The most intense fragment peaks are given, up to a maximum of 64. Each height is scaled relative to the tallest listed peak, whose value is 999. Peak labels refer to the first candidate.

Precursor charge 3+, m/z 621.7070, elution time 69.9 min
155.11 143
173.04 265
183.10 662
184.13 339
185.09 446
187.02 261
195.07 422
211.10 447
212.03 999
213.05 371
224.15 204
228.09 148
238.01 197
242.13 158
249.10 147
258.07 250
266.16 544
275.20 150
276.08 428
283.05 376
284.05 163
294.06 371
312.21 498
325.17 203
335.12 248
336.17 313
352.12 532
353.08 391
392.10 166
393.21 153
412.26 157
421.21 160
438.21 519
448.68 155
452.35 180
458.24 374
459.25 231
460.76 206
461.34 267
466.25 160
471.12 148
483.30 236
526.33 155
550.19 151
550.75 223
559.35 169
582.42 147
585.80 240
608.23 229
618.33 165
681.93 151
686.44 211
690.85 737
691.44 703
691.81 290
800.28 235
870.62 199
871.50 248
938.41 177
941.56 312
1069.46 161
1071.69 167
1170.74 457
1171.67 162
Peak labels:
195.07 → b2-NH3
212.03 → b2
258.07 → y2-NH3
275.20 → y2
283.05 → b3
352.12 → b4-H2O
466.25 → b5-NH3
471.12 → y9^2+
483.30 → b5
585.80 → y11^2+
686.44 → y6
690.85 → y13^2+
870.62 → y8
941.56 → y9
1069.46 → y10
1170.74 → y11
1171.67 → y11 isotope
Match: NPASLPLTQAALKVLAQK [secure]
PTMs: none
Formula: C84H147N23O24
Calculated mass: 1862.0989 Da
Precursor mass error: +0.1 ppm
Explained intensity: 31%
Bonds covered: 9 of 17
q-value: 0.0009
Protein's organism: Homo sapiens
Precursor neutral mass: 1862.099 Da
Order not shown by the fragments: N1-P2, S4-L5, P6-L7, A11-L12, K13-A16, Q17-K18

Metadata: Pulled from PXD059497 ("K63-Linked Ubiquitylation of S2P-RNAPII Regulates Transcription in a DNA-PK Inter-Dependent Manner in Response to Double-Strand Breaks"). Organism: Homo sapiens. The sample: strain: U2OS; material: cell lysate immunoprecipitate; treatment: neocarzinostatin; time: 2 h; antibody: control IgG; extract: immunoprecipitation, on-bead digestion. The sample was digested using trypsin. Spectra were recorded on Orbitrap Fusion Lumos using HCD fragmentation. Low-resolution MS/MS; allow 0.5 m/z on fragment masses.